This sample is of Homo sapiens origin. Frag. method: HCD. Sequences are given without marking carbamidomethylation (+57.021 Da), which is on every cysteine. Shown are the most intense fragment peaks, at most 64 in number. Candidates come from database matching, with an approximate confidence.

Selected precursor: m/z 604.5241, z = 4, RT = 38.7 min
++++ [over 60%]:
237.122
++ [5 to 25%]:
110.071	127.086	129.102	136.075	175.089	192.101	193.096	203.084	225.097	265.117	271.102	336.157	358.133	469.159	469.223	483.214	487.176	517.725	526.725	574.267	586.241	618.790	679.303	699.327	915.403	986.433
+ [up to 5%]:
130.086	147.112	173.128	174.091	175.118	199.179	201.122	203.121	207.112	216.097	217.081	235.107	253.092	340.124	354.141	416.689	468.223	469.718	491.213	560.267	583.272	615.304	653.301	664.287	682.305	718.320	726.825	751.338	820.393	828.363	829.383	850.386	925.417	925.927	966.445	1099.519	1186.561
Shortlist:
1) TYAMVSSHSAGHSLASELVESHD - very strong, 99%
PTMs: none
Calculated monoisotopic mass: 2414.0809 Da
Error: -5.6 ppm
Intensity explained: 71%
Cleavages seen: 14 of 22
Source protein: Tuftelin (TUFT1, Q9NNX1)
Residues: 50-72
Organism: Homo sapiens
Residues the ladder does not order: T1-Y2, M4-V5, S7-H12, H22-D23
Peak assignments: 237.122 = a2 | 136.075 = immonium Y | 265.117 = b2 | 271.102 = y2 | 358.133 = y3 | 110.071 = immonium H | 225.097 = int. SH | 586.241 = y5 | 487.176 = y4 | 915.403 = y8 | 203.084 = int. AM | 699.327 = y6 | 986.433 = y9 | 175.089 = int. AM-28 | 469.159 = y4-18 | 336.157 = b3 | 828.363 = y7 | 253.092 = y2-18 | 925.927 = y18^2+i | 1186.561 = y11 | 201.122 = int. SL | 1099.519 = y10 | 216.097 = int. SAG | 217.081 = int. SE | 340.124 = y3-18 | 173.128 = int. SL-28 | 829.383 = y16-18^2 | 925.417 = y18^2 | 235.107 = int. YA | 653.301 = b6 | 207.112 = int. YA-28 | 354.141 = int. ESH